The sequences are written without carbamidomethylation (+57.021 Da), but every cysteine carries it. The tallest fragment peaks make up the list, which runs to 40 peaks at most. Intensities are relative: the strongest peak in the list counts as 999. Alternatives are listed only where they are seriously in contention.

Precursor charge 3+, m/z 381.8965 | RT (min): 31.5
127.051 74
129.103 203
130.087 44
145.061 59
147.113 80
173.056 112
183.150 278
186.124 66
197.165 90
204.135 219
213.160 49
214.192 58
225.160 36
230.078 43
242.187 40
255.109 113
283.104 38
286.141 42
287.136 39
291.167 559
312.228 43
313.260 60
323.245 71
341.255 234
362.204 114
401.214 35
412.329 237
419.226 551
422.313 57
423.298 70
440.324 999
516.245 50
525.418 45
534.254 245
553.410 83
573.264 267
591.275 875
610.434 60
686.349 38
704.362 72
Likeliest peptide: KIVVLGDGASGK
Confidence in the match: near certain
Other contenders: none in contention
Modifications: none; Molecular formula: C50H90N14O16; Calculated mass: 1142.6659 Da; Error: +1.5 ppm; Share of listed intensity explained: 92%; Organism: Homo sapiens; Observed mass: 1142.668 Da; Order taken from the database: K1-I2
Fragment assignments:
127.051 internal SG-H2O
129.103 y1-H2O
130.087 y1-NH3
145.061 internal SG
147.113 y1
173.056 internal GD
186.124 y2-H2O
204.135 y2
213.160 internal IV
214.192 a2
225.160 b2-NH3
230.078 internal GDG
242.187 b2
286.141 internal LGD
287.136 y7-H2O++
291.167 y3
312.228 internal IVV
313.260 a3
323.245 b3-H2O
341.255 b3
362.204 y4
401.214 y5-H2O
412.329 a4
419.226 y5
422.313 b4-H2O
423.298 b4-NH3
440.324 b4
516.245 y6-H2O
525.418 a5
534.254 y6
553.410 b5
573.264 y7-H2O
591.275 y7
610.434 b6
686.349 y8-H2O
704.362 y8

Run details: Species sampled: Homo sapiens. Fragmentation was carried out by HCD.